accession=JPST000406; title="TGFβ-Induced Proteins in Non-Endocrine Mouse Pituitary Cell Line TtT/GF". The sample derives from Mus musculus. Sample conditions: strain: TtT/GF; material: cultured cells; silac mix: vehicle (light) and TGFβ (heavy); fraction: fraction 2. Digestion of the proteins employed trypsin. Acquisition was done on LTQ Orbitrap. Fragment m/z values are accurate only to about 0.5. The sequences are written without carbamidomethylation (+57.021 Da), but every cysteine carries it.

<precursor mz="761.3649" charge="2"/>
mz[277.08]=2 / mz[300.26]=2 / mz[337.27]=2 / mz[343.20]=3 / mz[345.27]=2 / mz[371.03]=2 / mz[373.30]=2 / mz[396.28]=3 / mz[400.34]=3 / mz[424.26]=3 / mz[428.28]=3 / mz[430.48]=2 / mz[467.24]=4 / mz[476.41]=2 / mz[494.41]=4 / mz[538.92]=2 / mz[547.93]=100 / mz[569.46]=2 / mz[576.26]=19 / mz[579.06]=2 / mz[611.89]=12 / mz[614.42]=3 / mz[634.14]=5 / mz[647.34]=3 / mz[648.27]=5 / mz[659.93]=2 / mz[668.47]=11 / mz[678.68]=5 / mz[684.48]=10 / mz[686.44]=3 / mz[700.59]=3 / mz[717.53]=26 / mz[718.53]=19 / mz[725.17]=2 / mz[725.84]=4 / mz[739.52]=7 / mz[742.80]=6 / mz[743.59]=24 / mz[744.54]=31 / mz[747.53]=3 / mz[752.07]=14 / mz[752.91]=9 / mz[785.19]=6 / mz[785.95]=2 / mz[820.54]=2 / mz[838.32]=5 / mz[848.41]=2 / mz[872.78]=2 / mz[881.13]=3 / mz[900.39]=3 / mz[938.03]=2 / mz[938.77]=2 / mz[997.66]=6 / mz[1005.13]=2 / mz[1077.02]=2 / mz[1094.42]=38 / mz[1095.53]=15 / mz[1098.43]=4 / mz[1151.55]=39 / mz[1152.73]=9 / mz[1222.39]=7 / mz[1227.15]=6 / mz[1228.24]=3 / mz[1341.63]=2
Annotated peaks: {"y(4)": 424.26, "y(6) +PY": 684.48, "y(7) +T": 785.19, "y(8) +D": 900.39, "y(10) +PP": 1094.42, "y(10) 2+": 547.93, "y(11) +G": 1151.55, "y(11) 2+": 576.26, "y(12) +A": 1222.39, "y(12) 2+": 611.89, "y(13) 2+ +I": 668.47, "b(3) +GEI": 300.26, "b(4) +A": 371.03, "b(5) +G": 428.28, "b(9)": 838.32, "b(11) +PY": 1098.43, "b(14) +EGG": 1341.63, "y(3)-H2O": 277.08, "a(4)": 343.20, "parent-H2O 2+": 752.07, "y(10) isotope": 1095.53, "y(11) isotope": 1152.73}
Ranked matches:
#1 GEIAGPPDTPYEGGR(+6) (prob. 99%)
Mods: a heavy SILAC label on R15 | Intensity explained: 58% | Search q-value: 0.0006 | Protein match: Ubiquitin-conjugating enzyme E2 K (Ube2k, P61087) | Protein positions: 41-55 | Organism: Mus musculus | Precursor neutral mass: 1520.715 Da